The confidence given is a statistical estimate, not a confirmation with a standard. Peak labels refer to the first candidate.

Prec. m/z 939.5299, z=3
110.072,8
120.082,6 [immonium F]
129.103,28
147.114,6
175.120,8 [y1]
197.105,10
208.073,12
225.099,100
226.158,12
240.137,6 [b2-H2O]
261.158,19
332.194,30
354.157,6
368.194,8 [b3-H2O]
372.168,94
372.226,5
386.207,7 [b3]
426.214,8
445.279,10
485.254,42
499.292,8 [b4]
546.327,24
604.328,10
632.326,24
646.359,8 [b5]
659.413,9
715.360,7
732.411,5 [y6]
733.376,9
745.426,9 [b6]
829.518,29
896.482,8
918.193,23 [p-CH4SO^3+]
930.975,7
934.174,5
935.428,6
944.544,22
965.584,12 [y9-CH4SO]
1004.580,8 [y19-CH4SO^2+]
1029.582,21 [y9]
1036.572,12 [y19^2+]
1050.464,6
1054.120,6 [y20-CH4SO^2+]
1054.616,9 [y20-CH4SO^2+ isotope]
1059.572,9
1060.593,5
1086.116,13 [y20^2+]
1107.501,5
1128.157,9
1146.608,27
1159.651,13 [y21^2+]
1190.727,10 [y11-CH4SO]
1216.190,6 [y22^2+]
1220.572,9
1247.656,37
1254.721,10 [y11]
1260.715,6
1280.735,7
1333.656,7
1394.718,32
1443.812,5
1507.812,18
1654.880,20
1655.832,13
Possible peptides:
1. KEQLFVSQLTSITSPKPSLPM[Oxidation]SLLR (90%)
PTMs: oxidation on M21; Molecular formula: C126H214N32O38S; Precursor error: +5.7 ppm; Bonds covered: 8 of 24; Order not fixed by the main ion series: K1-Q3, S7-S14, P15-K16, P17-L19, P20-L24

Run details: Material from Saccharomyces cerevisiae was analysed. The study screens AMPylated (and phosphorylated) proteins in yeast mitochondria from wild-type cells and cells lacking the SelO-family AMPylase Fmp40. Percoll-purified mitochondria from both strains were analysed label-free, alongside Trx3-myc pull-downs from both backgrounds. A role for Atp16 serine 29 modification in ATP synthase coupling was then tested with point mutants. Recorded for this sample: material: mitochondria; genotype: wild type; method: Orbitrap Exploris 480, DDA positive mode. Digest: trypsin. Fragmentation was done with HCD.